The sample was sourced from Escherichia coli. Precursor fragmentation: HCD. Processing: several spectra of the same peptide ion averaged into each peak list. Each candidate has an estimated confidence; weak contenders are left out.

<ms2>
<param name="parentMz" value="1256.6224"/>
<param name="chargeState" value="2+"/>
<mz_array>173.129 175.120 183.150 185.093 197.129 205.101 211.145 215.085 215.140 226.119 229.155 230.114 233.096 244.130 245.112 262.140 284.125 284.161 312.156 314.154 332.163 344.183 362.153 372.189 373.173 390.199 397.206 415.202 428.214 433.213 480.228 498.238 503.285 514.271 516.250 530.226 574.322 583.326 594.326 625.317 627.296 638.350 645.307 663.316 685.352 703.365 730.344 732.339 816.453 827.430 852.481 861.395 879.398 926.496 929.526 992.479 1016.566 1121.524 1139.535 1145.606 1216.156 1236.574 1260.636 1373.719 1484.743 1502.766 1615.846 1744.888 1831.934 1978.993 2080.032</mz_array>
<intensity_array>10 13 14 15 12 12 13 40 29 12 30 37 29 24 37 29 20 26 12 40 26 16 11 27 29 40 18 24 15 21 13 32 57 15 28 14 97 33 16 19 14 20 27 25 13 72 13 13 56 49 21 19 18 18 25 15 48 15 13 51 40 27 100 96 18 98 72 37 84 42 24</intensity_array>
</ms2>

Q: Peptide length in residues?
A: Number of residues: 22.

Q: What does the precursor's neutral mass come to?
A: The neutral mass is 2511.230 Da, from (m/z − 1.00728) × 2.

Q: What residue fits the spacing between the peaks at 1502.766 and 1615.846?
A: Subtraction gives 113.080, which matches the residue mass of leucine or isoleucine (L/I) (113.084).

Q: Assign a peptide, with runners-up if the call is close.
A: MTVTTFSELELDESLLEALQDK
How sure: very strong

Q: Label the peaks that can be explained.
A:
* 262.14 = y2 +DK
* 390.20 = y3 +Q
* 503.29 = y4 +L
* 574.32 = y5 +A
* 703.37 = y6 +E
* 816.45 = y7 +L
* 929.53 = y8 +L
* 1016.57 = y9 +S
* 1145.61 = y10 +E
* 1260.64 = y11 +D
* 1373.72 = y12 +L
* 1502.77 = y13 +E
* 1615.85 = y14 +L
* 1744.89 = y15 +E
* 1831.93 = y16 +S
* 1978.99 = y17 +F
* 2080.03 = y18 +T
* 233.10 = b2 +MT
* 332.16 = b3 +V
* 433.21 = b4 +T
* 1139.54 = b10
* 244.13 = y2-H2O
* 245.11 = y2-NH3
* 372.19 = y3-H2O
* 373.17 = y3-NH3
* 685.35 = y6-H2O
* 1484.74 = y13-H2O
* 215.09 = b2-H2O
* 314.15 = b3-H2O
* 415.20 = b4-H2O
* 516.25 = b5-H2O
* 663.32 = b6-H2O
* 879.40 = b8-H2O
* 992.48 = b9-H2O
* 1121.52 = b10-H2O
* 205.10 = a2
* 428.21 = int. ALQD

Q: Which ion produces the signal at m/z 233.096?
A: The signal at m/z 233.096 is annotated b2: the first 2 residues (MT), charge 1+.

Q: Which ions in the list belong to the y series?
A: y2, y3, y4, y5, y6, y7, y8, y9, y10, y11, y12, y13, y14, y15, y16, y17 and y18.

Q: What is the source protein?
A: ATP-dependent RNA helicase SrmB (srmB, P21507), residues 1 to 22.

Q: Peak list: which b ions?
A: b2, b3, b4 and b10.